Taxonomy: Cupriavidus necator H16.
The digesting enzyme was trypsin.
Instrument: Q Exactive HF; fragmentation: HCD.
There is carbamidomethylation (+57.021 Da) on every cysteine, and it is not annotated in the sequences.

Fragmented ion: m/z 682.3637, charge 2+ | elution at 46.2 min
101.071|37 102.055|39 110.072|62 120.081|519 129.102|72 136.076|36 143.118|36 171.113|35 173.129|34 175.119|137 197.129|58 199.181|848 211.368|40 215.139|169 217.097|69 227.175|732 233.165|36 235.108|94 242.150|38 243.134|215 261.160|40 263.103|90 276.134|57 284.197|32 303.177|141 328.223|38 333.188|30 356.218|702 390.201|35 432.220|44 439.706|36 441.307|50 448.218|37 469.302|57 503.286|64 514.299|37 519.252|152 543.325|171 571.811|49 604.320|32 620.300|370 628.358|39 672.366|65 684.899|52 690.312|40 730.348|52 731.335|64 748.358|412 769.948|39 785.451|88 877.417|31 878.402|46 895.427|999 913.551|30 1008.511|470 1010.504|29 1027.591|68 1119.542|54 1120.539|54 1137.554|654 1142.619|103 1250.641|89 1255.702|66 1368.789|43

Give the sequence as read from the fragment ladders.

The precursor at m/z 682.3637, charge 2+, has a neutral mass of 1362.713 Da.

The y ions, taken from the C-terminus, build up from water plus a proton (19.018):
y1 175.119: +156.101 = R
y2 303.177: +128.058 = Q
y3 432.220: +129.043 = E
y4 519.252: +87.032 = S
y5 620.300: +101.048 = T
y6 748.358: +128.058 = Q
y7 895.427: +147.069 = F
y8 1008.511: +113.084 = L/I
y9 1137.554: +129.043 = E
y10 1250.641: +113.087 = L/I
MH+ exceeds the last y ion by 113.08, corresponding to L/I

b ions in order from the N-terminus, measured from a proton (1.007):
b2 227.175: +226.168 = maybe L/I + L/I
b3 356.218: +129.043 = E
b4 469.302: +113.084 = L/I

Sequence matched: ILEIFQTSEQR (theoretical mass 1362.714 Da). Caveat: nothing in these steps tells L from I.

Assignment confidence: 99%
Annotation:
y1 +R: 175.119
y2 +Q: 303.177
y3 +E: 432.220
y4 +S: 519.252
y5 +T: 620.300
y6 +Q: 748.358
y7 +F: 895.427
y7^2: 448.218
y8 +I: 1008.511
y9 +E: 1137.554
y10 +L: 1250.641
b2 +IL: 227.175
b3 +E: 356.218
b4 +I: 469.302
y6-H2O: 730.348
y6-NH3: 731.335
y7-H2O: 877.417
y7-NH3: 878.402
y7-NH3^2: 439.706
y9-H2O: 1119.542
a2: 199.181
a3: 328.223
a4: 441.307
int. LE-CO: 215.139
int. IF-CO: 233.165
int. LE: 243.134
int. IF: 261.160
int. FQ: 276.134
int. EIF: 390.201
int. LEIF: 503.286
Q immonium: 101.071
E immonium: 102.055
F immonium: 120.081
y9-H2O isotope: 1120.539
Likely also present: FDGNAAVLLNNKLEPIGTR, charge 3, m/z 681.37; its peaks: b2 263.103, y3 333.188, y5 543.325, y6 672.366, y7 785.451, y8 913.551, y9 1027.591